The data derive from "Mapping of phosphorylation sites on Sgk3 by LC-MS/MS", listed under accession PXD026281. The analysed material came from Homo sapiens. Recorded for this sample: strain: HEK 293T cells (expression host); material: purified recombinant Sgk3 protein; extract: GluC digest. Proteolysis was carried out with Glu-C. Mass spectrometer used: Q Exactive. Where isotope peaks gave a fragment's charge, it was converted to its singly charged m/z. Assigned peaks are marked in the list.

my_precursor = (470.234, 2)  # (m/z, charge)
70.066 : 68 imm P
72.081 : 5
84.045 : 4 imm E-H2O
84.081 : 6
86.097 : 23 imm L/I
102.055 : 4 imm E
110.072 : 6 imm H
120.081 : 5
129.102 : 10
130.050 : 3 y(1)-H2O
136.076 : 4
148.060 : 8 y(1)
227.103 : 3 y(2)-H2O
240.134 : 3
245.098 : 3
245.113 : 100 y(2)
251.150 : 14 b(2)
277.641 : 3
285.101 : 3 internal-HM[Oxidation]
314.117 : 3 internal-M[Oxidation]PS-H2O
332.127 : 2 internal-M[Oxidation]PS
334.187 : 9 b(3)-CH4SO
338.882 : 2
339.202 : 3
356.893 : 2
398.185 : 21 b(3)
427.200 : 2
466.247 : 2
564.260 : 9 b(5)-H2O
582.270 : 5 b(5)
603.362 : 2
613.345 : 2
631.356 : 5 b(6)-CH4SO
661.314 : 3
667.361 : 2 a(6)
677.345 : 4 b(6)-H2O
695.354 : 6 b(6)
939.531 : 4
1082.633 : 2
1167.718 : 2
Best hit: LHM[Oxidation]PSLPE
Confidence: 0.99
Other candidates: nothing close
Formula: C41H66N10O13S
Theoretical neutral mass: 938.4532 Da
Intensity explained: 83%
Protein: TIP41-like protein (TIPRL, O75663)
Organism: Homo sapiens
Precursor neutral mass: 938.453 Da
Residues whose order the peaks leave open: L1-H2, P4-S5